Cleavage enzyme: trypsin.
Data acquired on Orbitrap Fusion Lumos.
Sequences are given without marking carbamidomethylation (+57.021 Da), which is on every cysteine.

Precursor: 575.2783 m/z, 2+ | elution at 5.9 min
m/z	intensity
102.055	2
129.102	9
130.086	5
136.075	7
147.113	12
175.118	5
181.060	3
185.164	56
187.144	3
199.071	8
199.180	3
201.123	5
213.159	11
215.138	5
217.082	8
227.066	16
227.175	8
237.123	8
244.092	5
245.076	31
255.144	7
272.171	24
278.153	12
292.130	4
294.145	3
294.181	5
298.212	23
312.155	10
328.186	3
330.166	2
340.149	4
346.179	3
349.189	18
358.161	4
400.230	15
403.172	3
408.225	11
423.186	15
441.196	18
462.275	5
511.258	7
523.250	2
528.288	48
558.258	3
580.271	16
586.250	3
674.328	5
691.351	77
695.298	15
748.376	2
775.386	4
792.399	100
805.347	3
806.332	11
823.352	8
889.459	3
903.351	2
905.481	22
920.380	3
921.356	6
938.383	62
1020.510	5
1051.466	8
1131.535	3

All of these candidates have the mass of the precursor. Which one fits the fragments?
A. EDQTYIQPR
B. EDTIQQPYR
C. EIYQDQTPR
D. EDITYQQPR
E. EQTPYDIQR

Final answer: D, EDITYQQPR. Matched b and y ions per candidate: 6 for A, 6 for B, 3 for C, 11 for D and 2 for E.

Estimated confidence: 99%
Peak annotations:
175.118	y1
272.171	y2
400.230	y3
528.288	y4
691.351	y5
346.179	y5^2
792.399	y6
905.481	y7
1020.510	y8
245.076	b2
358.161	b3
255.144	y2-NH3
511.258	y4-NH3
674.328	y5-NH3
227.066	b2-H2O
340.149	b3-H2O
441.196	b4-H2O
102.055	a1
217.082	a2
330.166	a3
187.144	internal IT-CO
215.138	internal IT
292.130	internal YQ
136.075	imm Y
Probably mixed in: VIDQDGDNFK, 2+, precursor 575.77. Ions: y1 147.113, b2 213.159, y2 294.181, b3 328.186, y3 408.225, y4 523.250, y5 580.271, y6 695.298, y7 823.352, y8 938.383, y9 1051.466